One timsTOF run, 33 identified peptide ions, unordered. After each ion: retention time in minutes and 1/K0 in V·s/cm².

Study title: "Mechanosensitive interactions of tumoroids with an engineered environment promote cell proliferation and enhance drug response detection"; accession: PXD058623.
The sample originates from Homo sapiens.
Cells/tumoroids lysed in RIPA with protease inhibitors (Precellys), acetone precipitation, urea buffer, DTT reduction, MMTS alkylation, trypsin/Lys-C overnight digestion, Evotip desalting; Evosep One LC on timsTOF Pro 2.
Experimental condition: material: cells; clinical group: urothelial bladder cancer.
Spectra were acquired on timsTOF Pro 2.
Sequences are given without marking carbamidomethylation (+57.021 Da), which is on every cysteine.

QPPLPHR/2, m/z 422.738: 5.8 min, 1/K0 0.761
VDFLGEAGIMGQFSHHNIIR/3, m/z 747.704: 34.0 min, 1/K0 0.977
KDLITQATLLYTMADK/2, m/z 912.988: 34.9 min, 1/K0 1.107
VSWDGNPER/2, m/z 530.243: 11.4 min, 1/K0 0.813
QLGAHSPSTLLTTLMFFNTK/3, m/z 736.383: 41.5 min, 1/K0 0.957
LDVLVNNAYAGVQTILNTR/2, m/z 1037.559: 40.2 min, 1/K0 1.169
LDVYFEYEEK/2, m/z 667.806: 27.3 min, 1/K0 0.939
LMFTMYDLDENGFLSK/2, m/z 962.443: 40.8 min, 1/K0 1.121
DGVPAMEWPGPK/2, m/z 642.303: 29.3 min, 1/K0 0.907
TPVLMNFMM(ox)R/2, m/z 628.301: 33.3 min, 1/K0 0.881
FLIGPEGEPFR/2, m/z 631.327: 32.0 min, 1/K0 0.883
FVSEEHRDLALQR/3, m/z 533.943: 9.5 min, 1/K0 0.781
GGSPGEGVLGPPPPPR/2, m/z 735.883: 18.7 min, 1/K0 0.984
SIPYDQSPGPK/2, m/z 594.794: 10.7 min, 1/K0 0.878
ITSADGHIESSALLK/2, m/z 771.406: 17.2 min, 1/K0 1.015
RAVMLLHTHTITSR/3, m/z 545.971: 10.6 min, 1/K0 0.825
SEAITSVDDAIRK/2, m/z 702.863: 15.3 min, 1/K0 0.955
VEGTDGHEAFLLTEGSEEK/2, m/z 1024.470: 21.8 min, 1/K0 1.128
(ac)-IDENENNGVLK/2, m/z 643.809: 18.5 min, 1/K0 0.908
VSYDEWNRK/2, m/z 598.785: 10.3 min, 1/K0 0.868
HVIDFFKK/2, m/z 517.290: 17.8 min, 1/K0 0.831
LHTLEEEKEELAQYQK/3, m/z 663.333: 18.5 min, 1/K0 0.884
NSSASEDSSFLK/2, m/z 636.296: 13.9 min, 1/K0 0.878
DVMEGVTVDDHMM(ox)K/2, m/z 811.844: 18.3 min, 1/K0 1.035
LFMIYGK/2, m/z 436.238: 28.0 min, 1/K0 0.766
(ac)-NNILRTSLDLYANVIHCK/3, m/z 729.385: 41.2 min, 1/K0 0.938
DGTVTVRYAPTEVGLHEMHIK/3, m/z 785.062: 22.5 min, 1/K0 1.006
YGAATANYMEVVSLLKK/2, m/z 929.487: 34.6 min, 1/K0 1.168
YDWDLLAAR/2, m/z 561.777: 33.4 min, 1/K0 0.851
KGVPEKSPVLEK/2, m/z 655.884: 6.2 min, 1/K0 0.931
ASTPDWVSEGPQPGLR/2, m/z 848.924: 24.3 min, 1/K0 1.028
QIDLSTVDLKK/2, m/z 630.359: 20.2 min, 1/K0 0.918
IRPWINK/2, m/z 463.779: 11.8 min, 1/K0 0.793